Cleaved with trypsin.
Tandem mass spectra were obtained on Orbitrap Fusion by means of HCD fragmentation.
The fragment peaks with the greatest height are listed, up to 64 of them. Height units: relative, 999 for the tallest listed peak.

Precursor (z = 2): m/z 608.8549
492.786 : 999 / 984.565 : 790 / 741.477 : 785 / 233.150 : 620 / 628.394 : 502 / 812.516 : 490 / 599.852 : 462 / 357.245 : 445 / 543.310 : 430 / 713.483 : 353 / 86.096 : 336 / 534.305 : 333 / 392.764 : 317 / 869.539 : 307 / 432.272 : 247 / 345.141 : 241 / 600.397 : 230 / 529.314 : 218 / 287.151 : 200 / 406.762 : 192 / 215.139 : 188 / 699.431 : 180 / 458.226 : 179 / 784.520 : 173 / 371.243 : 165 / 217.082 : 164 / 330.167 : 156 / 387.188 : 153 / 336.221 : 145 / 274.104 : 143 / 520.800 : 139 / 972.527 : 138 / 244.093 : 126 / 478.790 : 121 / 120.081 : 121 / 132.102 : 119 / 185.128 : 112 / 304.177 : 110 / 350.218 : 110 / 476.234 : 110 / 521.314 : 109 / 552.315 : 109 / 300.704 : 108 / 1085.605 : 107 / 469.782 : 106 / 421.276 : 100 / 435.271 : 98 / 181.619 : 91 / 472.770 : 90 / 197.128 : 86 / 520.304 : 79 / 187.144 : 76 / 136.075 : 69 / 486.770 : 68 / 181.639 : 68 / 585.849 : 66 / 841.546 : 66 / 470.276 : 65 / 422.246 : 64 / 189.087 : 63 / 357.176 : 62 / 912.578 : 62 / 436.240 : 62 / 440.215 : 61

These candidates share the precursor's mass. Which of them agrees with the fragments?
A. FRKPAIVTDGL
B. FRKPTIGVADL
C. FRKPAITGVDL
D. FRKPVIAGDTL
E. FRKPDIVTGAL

D. The number of matched b and y ions is 8 for A, 6 for B, 6 for C, 16 for D and 6 for E.

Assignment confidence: 99%
Ion assignments: 132.102 -> y1 +L, 233.150 -> y2 +T, 476.234 -> y5 +AGD, 304.177 -> b2 +FR, 432.272 -> b3 +K, 628.394 -> b5 +PV, 741.477 -> b6 +I, 371.243 -> b6²⁺, 812.516 -> b7 +A, 406.762 -> b7²⁺, 869.539 -> b8 +G, 435.271 -> b8²⁺, 984.565 -> b9 +D, 492.786 -> b9²⁺, 1085.605 -> b10 +T, 543.310 -> b10²⁺, 215.139 -> y2-H2O, 330.167 -> y3-H2O, 387.188 -> y4-H2O, 458.226 -> y5-H2O, 287.151 -> b2-NH3, 534.305 -> b10-H2O²⁺, 600.397 -> a5, 713.483 -> a6, 784.520 -> a7, 841.546 -> a8, 599.852 -> precursor-H2O²⁺, 185.128 -> int IA, 189.087 -> int DT-CO, 197.128 -> int PV, 217.082 -> int DT, 244.093 -> int AGD, 274.104 -> int GDT, 345.141 -> int AGDT, 357.176 -> int IAGD, 86.096 -> imm(L/I), 120.081 -> imm(F)